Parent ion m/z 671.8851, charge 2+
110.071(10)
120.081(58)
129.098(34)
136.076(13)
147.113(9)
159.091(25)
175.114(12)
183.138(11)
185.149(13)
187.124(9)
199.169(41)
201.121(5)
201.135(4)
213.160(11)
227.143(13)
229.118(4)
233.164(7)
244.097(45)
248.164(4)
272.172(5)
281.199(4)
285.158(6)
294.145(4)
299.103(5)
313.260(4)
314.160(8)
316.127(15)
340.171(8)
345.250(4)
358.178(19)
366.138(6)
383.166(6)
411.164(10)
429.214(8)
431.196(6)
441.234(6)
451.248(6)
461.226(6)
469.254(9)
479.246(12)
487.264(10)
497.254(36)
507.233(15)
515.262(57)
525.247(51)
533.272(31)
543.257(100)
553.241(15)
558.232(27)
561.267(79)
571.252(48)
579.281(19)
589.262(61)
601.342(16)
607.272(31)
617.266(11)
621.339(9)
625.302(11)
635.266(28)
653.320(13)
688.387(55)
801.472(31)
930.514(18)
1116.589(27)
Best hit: LIWELPITETK
Match confidence: probable, 90%
Modifications: none
Theoretical neutral mass: 1341.7544 Da
Mass error: +0.9 ppm
Bond coverage: 5 of 10
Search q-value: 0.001
Neutral mass: 1341.756 Da
Order taken from the database: P6-T10
Ions assigned: 688.387 -> y(6), 801.472 -> y(7), 1116.589 -> y(9), 159.091 -> immonium W, 930.514 -> y(8), 147.113 -> y(1), 461.226 -> y(4)-17

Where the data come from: Protein digestion was performed with trypsin.